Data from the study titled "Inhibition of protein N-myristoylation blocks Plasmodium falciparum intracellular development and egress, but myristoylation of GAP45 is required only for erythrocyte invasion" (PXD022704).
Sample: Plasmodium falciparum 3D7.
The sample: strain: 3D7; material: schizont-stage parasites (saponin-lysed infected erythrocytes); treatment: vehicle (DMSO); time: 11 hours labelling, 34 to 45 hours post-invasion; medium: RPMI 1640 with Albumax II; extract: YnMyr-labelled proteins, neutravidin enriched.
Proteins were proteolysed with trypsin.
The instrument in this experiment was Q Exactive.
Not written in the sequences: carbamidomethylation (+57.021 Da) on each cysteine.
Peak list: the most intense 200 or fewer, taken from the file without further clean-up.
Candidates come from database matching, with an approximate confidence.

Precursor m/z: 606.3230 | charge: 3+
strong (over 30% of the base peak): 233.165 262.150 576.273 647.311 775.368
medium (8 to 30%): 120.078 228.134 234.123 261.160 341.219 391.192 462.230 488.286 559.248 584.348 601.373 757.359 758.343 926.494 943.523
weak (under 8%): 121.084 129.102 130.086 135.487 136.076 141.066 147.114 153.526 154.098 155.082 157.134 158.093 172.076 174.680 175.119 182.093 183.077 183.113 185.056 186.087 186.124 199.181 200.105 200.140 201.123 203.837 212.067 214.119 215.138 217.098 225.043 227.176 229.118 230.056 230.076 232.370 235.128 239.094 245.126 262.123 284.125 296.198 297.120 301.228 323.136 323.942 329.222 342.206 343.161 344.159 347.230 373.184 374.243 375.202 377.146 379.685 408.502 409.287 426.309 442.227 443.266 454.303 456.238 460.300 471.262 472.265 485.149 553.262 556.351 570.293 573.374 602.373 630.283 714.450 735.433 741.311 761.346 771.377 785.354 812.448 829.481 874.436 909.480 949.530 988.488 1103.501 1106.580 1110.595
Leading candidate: FLLNILDNVQANAESR, probability 99%
PTMs: none
Calculated mass: 1815.9479 Da
Mass error: -0.4 ppm
Matched intensity: 81%
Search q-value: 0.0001
From protein: Large ribosomal subunit protein uL22 (PF3D7_1351400, Q8IDI5)
Protein positions: 90-105
Residues the ladder does not order: F1-L2
Peak assignments: y_1+ = 175.119; y_2+ = 262.150; y_3+ = 391.192; y_4+ = 462.230; y_5+ = 576.273; y_6+ = 647.311; y_7+ = 775.368; y_8+ = 874.436; y_9+ = 988.488; y_10+ = 1103.501; b_2+ = 261.160; b_3+ = 374.243; b_4+ = 488.286; b_5+ = 601.373; b_6+ = 714.450; b_7+ = 829.481; b_8+ = 943.523; y_1-NH3+ = 158.093; y_2-NH3+ = 245.126; y_3-H2O+ = 373.184; y_5-NH3+ = 559.248; y_6-NH3+ = 630.283; y_7-H2O+ = 757.359; y_7-NH3+ = 758.343; b_4-NH3+ = 471.262; b_5-NH3+ = 584.348; b_7-NH3+ = 812.448; b_8-NH3+ = 926.494; a_2+ = 233.165; a_5+ = 573.374; internal AN = 186.087; internal NV-CO = 186.124; internal LL-CO = 199.181; internal QA = 200.105; internal LN-CO = 200.140; internal LD-CO = 201.123; internal NV = 214.119; internal LL = 227.176; internal LN = 228.134; internal LD = 229.118; internal DN = 230.076; internal LLN = 341.219; internal LDN = 343.161; internal LDNV = 442.227; internal LLNI = 454.303; b_4-NH3+ iso1 = 472.265; b_5+ iso1 = 602.373